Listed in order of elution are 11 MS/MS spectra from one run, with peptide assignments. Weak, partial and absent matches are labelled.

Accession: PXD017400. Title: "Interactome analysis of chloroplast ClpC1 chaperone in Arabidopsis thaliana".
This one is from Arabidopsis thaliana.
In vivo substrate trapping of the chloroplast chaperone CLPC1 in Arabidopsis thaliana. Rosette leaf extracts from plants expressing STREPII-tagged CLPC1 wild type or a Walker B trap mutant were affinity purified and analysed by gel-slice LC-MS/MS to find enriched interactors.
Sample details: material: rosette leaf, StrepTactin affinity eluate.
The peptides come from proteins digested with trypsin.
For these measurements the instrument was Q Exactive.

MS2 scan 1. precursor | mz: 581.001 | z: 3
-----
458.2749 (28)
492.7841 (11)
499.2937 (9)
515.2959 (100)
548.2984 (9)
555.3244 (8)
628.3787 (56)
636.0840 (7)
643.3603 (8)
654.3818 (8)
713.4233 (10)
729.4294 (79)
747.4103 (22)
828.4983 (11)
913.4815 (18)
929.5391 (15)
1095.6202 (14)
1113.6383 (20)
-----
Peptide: TKEPKVETVTLGPSVR (highly likely, 90%)
Elemental formula: C76H133N21O25
Backbone bonds with an ion: 6 of 15
Neutral mass: 1739.981 Da
Fragment ions:
458.2749  y4
515.2959  y5
628.3787  y6
729.4294  y7
828.4983  y8
929.5391  y9
1095.6202  b10-H2O
654.3818  int. PKVETV

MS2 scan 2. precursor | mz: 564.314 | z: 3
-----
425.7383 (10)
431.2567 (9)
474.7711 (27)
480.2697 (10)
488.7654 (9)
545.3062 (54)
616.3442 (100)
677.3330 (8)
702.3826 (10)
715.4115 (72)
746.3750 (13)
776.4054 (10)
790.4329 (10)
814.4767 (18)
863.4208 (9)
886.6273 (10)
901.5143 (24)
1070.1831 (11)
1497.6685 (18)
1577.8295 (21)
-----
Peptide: YRDKNISVVAGIEAR (highly likely, 90%)
Elemental formula: C73H123N23O23
Backbone bonds with an ion: 6 of 14
Neutral mass: 1689.920 Da
Fragment ions:
545.3062  y5
616.3442  y6
715.4115  y7
814.4767  y8
901.5143  y9
677.3330  b5
488.7654  b8++

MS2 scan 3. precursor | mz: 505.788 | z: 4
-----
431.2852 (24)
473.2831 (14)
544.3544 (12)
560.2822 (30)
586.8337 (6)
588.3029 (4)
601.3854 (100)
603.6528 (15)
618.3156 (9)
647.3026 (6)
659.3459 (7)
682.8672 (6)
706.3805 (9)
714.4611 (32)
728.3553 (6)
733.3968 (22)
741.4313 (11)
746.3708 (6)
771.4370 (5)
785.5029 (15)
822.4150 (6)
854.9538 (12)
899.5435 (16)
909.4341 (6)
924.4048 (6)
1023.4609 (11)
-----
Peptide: VLVDKTSGASYNALGLAGRK (highly likely, 90%)
Elemental formula: C88H150N26O28
Backbone bonds with an ion: 8 of 19
Neutral mass: 2019.123 Da
Fragment ions:
544.3544  y5
601.3854  y6
714.4611  y7
785.5029  y8
899.5435  y9
682.8672  y14++
733.3968  y15++
854.9538  y17++
618.3156  b12++

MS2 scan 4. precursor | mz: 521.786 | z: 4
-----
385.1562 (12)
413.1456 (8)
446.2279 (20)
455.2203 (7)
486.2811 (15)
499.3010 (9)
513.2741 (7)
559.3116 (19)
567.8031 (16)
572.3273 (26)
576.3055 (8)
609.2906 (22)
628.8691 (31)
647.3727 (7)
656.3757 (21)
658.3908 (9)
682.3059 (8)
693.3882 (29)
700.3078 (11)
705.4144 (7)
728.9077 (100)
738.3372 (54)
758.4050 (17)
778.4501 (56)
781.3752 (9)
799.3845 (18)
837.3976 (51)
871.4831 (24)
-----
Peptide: VNEWVAEITKRPASEKVQ (highly likely, 90%)
Elemental formula: C92H150N26O29
Backbone bonds with an ion: 7 of 17
Neutral mass: 2083.115 Da
Fragment ions:
758.4050  y7
572.3273  y10++
628.8691  y11++
693.3882  y12++
728.9077  y13++
486.2811  y13+++
778.4501  y14++
871.4831  y15++

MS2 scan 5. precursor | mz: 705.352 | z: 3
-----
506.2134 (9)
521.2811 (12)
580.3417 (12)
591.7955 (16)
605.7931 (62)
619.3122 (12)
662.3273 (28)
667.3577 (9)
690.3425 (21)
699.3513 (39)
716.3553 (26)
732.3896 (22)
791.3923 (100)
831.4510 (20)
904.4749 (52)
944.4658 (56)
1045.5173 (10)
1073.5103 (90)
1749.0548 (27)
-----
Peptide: SLRTEEIDEHLTAISERD (highly likely, 90%)
Elemental formula: C87H144N26O35
Backbone bonds with an ion: 8 of 17
Neutral mass: 2113.034 Da
Fragment ions:
506.2134  y4
619.3122  y5
690.3425  y6
791.3923  y7
904.4749  y8
716.3553  b6
944.4658  b8
1073.5103  b9
605.7931  b10++
662.3273  b11++
1045.5173  a9
699.3513  p-H2O+++

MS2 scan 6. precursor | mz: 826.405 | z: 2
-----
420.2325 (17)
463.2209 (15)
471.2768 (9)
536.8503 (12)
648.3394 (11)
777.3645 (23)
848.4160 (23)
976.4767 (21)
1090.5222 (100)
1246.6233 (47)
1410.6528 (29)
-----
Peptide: IEYGVNQAEEVC[+57.0215]IK (almost certain, 99%)
Elemental formula: C71H114N18O25S
Backbone bonds with an ion: 7 of 13
Neutral mass: 1650.795 Da
Fragment ions:
420.2325  y3
648.3394  y5
848.4160  y7
976.4767  y8
1090.5222  y9
1246.6233  y11
463.2209  b4

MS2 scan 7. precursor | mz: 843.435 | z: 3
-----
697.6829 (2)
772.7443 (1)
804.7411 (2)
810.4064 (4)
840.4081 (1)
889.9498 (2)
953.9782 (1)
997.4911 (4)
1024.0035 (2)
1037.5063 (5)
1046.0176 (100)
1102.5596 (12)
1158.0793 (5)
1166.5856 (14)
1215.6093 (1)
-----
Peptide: VPQIPSQVQTQQEYETFPRPR (highly likely, 90%)
Elemental formula: C112H174N32O35
Backbone bonds with an ion: 7 of 20
Neutral mass: 2527.283 Da
Fragment ions:
840.4081  y13++
889.9498  y14++
953.9782  y15++
997.4911  y16++
1046.0176  y17++
1102.5596  y18++
1166.5856  y19++
1037.5063  y17-NH3++
1158.0793  y19-NH3++

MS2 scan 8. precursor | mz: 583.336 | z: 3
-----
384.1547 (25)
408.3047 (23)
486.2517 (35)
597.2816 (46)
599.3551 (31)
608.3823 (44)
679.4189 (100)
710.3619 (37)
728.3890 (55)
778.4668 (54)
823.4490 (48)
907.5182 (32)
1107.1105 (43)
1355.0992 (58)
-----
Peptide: ELKDEILEVAGKIYK (highly likely, 90%)
Elemental formula: C80H134N18O25
Backbone bonds with an ion: 6 of 14
Neutral mass: 1746.986 Da
Fragment ions:
608.3823  y5
679.4189  y6
778.4668  y7
907.5182  y8
486.2517  b4
728.3890  b6
597.2816  b5-H2O
710.3619  b6-H2O
823.4490  b7-H2O

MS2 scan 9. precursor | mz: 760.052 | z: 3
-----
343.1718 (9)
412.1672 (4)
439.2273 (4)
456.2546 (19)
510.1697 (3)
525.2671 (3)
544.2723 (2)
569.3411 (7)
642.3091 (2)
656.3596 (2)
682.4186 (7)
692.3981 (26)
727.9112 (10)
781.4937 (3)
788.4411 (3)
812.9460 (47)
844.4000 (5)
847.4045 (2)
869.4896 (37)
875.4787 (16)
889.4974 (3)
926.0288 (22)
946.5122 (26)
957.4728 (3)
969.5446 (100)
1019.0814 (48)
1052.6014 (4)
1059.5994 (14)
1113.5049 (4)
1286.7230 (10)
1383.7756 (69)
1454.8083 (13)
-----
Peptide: SQC[+57.0215]AYDVAPGGLLASVYHLTR (highly likely, 90%)
Elemental formula: C100H156N28O31S
Backbone bonds with an ion: 7 of 20
Neutral mass: 2277.134 Da
Fragment ions:
788.4411  y6
875.4787  y7
946.5122  y8
1059.5994  y9
1286.7230  y12
1383.7756  y13
692.3981  y13++
1454.8083  y14
727.9112  y14++
510.1697  int. C[+57.0215]AYD

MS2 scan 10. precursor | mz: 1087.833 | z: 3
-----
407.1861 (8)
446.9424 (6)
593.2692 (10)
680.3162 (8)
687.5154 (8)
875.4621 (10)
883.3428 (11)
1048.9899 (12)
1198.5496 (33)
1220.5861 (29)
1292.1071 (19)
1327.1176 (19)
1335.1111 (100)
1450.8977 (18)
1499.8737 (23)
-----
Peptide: SGVYWSWNNASASFENQLSEEASDVEKAR (highly likely, 90%)
Elemental formula: C141H205N39O51
Backbone bonds with an ion: 7 of 28
Neutral mass: 3260.477 Da
Fragment ions:
875.4621  y8
1220.5861  y11
1048.9899  y19++
1198.5496  y22++
1335.1111  y24++
407.1861  b4
593.2692  b5
680.3162  b6

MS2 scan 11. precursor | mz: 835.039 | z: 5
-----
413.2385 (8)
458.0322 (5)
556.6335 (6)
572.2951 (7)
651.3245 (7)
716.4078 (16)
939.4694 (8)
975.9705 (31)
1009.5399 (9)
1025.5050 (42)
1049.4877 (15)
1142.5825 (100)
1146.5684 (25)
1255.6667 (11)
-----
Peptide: KPDFDAFIDPQKQYADAVIEVLPTTLIPDDNEGKVLR (about even, 60%)
Neutral mass: 4170.159 Da
Fragment ions:
1142.5825  y10
1255.6667  y11
556.6335  y15+++
1049.4877  b9
1146.5684  b10
975.9705  b17++
1025.5050  b18++
413.2385  int. AVIE